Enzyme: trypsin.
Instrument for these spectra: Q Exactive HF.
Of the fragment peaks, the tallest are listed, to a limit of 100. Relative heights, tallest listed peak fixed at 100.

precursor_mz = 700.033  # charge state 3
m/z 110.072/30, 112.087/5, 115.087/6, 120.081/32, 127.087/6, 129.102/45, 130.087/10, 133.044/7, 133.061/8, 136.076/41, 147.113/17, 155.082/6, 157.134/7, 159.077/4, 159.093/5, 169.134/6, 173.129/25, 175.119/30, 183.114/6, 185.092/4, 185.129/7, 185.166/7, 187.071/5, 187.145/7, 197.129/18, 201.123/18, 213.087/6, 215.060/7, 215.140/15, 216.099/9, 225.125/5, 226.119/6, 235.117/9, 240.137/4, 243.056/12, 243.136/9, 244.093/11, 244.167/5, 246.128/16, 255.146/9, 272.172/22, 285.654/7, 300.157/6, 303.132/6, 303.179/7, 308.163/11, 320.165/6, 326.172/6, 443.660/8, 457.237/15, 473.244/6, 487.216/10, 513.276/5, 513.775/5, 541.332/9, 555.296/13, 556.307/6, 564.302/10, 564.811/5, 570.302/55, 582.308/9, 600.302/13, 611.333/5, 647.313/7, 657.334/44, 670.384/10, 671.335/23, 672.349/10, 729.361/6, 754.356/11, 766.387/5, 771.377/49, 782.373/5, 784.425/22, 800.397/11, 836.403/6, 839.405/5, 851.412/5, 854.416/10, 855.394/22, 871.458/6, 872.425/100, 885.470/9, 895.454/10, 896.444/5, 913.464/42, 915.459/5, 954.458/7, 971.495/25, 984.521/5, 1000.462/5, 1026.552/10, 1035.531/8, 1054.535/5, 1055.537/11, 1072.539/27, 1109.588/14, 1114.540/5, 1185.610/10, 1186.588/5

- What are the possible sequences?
  - DQKDIALEITVTNSPSNPR	secure, 99%

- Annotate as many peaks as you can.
  112.087 imm R-NH3 | 157.134 internal IA-CO | 173.129 internal TV-CO | 175.119 y1 | 183.114 internal TV-H2O | 185.092 internal SP | 185.129 internal IA | 187.145 internal IT-CO | 197.129 internal IT-H2O | 201.123 internal TV | 215.140 internal IT | 216.099 a2 | 225.125 internal LE-H2O | 243.136 internal LE | 244.093 b2 | 255.146 y2-NH3 | 272.172 y2 | 285.654 y5++ | 300.157 internal DIA | 303.132 internal TNS | 320.165 y6-H2O++ | 457.237 b8++ | 473.244 y4 | 487.216 b4 | 513.775 b9++ | 555.296 b10-H2O++ | 564.302 b10++ | 570.302 y5 | 600.302 b5 | 657.334 y6 | 671.335 b6 | 754.356 y7-NH3 | 771.377 y7 | 784.425 b7 | 854.416 y8-H2O | 855.394 y8-NH3 | 872.425 y8 | 885.470 a8 | 895.454 b8-H2O | 896.444 b8-NH3 | 913.464 b8 | 954.458 y9-NH3 | 971.495 y9 | 1026.552 b9 | 1054.535 y10-H2O | 1072.539 y10 | 1109.588 b10-H2O

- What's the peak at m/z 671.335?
  The annotation at m/z 671.335 is b6, which stands for the first 6 residues (DQKDIA), charge 1+.

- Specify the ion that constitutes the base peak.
  The peak at m/z 872.425 comes from y8, that is, the last 8 residues (TNSPSNPR), charge 1+.